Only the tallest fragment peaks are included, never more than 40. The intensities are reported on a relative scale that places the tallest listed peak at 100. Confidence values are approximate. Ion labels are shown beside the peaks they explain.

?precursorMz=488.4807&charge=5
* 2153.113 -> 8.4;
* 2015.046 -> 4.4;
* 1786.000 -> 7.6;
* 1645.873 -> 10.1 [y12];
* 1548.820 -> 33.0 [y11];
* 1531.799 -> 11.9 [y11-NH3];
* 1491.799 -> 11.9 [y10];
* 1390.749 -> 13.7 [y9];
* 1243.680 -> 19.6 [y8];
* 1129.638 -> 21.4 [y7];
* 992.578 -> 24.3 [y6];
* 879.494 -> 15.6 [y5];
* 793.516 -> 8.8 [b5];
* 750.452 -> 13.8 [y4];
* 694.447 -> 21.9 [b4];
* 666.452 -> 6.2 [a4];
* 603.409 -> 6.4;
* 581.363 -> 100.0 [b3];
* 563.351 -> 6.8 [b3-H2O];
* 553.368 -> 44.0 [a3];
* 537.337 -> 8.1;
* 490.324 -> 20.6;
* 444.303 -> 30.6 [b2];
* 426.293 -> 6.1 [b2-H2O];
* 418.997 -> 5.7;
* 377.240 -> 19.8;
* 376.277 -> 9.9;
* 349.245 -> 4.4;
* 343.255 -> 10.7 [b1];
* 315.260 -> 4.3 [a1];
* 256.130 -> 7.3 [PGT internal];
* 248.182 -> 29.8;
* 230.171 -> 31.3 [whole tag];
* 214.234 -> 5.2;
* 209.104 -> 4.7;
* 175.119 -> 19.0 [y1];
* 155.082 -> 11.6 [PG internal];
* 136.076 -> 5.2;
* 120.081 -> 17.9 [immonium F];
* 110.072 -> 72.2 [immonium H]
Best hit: [+229.1629]-ITHLVPGTFNHLESMK[+229.1629]R
Confidence: 0.99
Modifications: a TMT 6/10/11-plex tag on the N-terminus and a TMT 6/10/11-plex tag on K16; Precursor error: +0.1 ppm; Cleavages seen: 14 of 16; Protein: Peroxidasin homolog (PXDN, Q92626); Organism: Homo sapiens; Residues the ladder does not order: S14-K16

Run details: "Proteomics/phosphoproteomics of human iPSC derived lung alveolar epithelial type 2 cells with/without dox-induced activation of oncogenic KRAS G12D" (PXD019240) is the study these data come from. Sample species: Homo sapiens. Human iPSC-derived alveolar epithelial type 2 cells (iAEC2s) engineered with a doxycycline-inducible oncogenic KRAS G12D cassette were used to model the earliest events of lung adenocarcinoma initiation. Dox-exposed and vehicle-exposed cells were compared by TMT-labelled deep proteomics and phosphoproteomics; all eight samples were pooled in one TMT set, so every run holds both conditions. Protease for the digest: trypsin. The mass spectrometer was Q Exactive HF-X. Note that fragments of known charge are reported as if singly charged.